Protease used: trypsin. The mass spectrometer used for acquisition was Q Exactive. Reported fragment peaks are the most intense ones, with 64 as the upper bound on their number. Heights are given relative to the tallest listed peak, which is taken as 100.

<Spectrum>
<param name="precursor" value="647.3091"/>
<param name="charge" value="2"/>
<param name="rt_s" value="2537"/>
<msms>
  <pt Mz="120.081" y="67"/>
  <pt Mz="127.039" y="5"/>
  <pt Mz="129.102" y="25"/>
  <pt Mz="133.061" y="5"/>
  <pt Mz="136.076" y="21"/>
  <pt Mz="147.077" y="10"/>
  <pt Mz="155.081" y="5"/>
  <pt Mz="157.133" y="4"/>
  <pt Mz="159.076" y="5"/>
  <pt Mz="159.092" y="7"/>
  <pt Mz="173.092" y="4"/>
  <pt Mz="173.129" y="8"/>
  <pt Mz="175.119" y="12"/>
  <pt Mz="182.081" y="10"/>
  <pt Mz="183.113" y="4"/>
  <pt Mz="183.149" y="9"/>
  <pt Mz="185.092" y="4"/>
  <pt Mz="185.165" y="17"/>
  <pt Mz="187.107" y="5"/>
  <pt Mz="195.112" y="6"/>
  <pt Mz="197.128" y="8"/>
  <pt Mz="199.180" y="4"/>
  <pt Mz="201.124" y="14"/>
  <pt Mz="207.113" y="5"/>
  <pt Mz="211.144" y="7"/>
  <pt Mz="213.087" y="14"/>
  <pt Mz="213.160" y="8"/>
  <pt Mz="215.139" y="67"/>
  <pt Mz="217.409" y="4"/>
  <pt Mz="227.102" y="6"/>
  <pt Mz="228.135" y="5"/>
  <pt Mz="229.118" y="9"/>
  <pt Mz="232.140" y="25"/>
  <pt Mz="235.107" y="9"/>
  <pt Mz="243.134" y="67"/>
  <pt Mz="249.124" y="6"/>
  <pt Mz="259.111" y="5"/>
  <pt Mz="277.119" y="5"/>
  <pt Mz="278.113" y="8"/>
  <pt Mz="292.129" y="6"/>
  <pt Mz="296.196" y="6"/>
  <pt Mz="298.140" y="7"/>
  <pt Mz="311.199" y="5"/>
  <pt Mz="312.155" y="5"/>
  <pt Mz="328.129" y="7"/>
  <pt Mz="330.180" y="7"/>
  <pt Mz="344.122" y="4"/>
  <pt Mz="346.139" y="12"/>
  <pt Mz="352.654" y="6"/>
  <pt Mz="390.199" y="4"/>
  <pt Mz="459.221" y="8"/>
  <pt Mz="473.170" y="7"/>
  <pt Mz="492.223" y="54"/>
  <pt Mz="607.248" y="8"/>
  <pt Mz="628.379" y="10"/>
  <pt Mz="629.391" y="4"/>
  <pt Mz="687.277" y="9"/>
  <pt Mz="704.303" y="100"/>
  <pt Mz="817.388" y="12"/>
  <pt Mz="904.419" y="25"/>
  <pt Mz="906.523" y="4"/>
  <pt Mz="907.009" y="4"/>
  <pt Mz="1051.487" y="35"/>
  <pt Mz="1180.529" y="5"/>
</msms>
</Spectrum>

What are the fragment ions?
175.119 is y1 +R, 232.140 is y2 +G, 492.223 is y4 +ME, 607.248 is y5 +D, 704.303 is y6 +P, 352.654 is y6^2, 817.388 is y7 +L, 904.419 is y8 +S, 1051.487 is y9 +F, 1180.529 is y10 +E, 243.134 is b2 +IE, 390.199 is b3 +F, 687.277 is y6-17, 459.221 is b4-18, 215.139 is a2, 173.129 is int SL-28, 183.113 is int SL-18, 183.149 is int LP-28, 185.092 is int PD-28, 201.124 is int SL, 207.113 is int FS-28, 211.144 is int LP, 213.087 is int PD, 235.107 is int FS, 249.124 is int EF-28, 277.119 is int EF, 473.170 is int PDME, 120.081 is imm F

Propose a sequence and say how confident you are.
IEFSLPDMEGR (0.99)

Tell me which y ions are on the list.
y1, y2, y4, y5, y6, y7, y8, y9 and y10.

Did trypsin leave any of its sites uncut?
Zero.

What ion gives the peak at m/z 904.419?
For m/z 904.419, the assignment is y8: the last 8 residues (SLPDMEGR), charge 1+.